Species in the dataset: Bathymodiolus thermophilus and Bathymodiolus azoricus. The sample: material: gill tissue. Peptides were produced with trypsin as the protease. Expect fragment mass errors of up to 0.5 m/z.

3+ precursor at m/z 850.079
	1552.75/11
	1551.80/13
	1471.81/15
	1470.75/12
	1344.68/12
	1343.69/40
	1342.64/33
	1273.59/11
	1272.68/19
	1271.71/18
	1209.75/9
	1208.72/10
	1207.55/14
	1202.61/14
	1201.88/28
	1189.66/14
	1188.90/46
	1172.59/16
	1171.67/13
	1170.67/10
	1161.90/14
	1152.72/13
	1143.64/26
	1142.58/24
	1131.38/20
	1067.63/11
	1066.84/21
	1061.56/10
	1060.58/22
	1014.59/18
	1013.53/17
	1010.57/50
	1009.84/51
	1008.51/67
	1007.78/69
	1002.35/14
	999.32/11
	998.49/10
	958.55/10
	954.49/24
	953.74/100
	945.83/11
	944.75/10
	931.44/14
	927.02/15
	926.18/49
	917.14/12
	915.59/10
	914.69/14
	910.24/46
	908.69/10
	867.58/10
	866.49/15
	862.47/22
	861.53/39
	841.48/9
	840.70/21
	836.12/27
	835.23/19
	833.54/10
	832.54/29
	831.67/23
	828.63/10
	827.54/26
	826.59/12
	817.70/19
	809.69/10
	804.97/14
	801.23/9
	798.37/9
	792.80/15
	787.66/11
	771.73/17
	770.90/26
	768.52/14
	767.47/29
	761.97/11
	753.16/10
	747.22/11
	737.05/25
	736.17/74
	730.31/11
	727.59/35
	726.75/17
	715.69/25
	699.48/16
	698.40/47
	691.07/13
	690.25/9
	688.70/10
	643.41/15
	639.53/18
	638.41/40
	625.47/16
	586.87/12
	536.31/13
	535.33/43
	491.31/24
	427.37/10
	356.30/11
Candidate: TADELLSNPDIKDQFYYPYQK
Probability: 99%
Also possible: none found
Chemical formula: C117H170N26O38
Calculated mass: 2547.2169 Da
Share of listed intensity explained: 35%
Bond coverage: 12 of 20
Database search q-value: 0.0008
Annotated peaks: y(4) (535.33), y(5) (698.40), y(6) (861.53), y(7) (1008.51), y(11)^2 (747.22), y(14)^2 (910.24), y(15)^2 (953.74), y(16)^2 (1009.84), y(17)^2 (1066.84), y(18)^2 (1131.38), y(19)^2 (1188.90), b(6) (643.41), b(7) (730.31), b(14)^2 (770.90), b(16)^2 (926.18), b(17)^2 (1007.78), b(20)^2 (1201.88), y(4) iso1 (536.31), y(5) iso1 (699.48), y(6) iso1 (862.47)